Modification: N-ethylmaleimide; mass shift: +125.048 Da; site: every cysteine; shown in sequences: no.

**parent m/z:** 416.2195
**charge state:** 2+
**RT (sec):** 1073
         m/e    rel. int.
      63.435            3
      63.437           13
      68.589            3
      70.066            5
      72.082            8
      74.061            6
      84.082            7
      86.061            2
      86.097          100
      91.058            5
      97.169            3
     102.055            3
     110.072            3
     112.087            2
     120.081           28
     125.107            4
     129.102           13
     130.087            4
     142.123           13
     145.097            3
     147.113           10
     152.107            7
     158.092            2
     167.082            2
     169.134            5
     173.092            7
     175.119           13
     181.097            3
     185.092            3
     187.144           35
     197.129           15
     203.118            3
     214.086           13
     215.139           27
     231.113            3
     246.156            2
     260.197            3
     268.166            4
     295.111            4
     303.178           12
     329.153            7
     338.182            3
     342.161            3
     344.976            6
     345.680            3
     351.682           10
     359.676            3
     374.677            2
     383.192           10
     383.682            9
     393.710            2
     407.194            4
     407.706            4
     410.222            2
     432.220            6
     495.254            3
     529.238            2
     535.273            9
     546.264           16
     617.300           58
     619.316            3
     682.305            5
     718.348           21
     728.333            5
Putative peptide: LTANEGAR (almost certain)
Share of listed intensity explained: 59%
Measured neutral mass: 830.424 Da
Fragment matches: 86.097 = imm. L/I | 617.300 = y6 | 187.144 = a2 | 215.139 = b2 | 718.348 = y7 | 546.264 = y5 | 197.129 = b2-H2O | 175.119 = y1 | 303.178 = y3 | 383.192 = b4-NH3 | 173.092 = int(TA) | 432.220 = y4 | 74.061 = imm. T | 268.166 = b3-H2O | 407.706 = p-NH3++ | 359.676 = y7++ | 102.055 = imm. E | 145.097 = int(TA-CO) | 112.087 = imm. R-NH3 | 246.156 = y2 | 158.092 = y1-NH3 | 529.238 = y5-NH3

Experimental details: Derived from Drosophila melanogaster. The enzyme used for digestion was trypsin. The instrument was Q Exactive Plus, and the fragmentation method was HCD.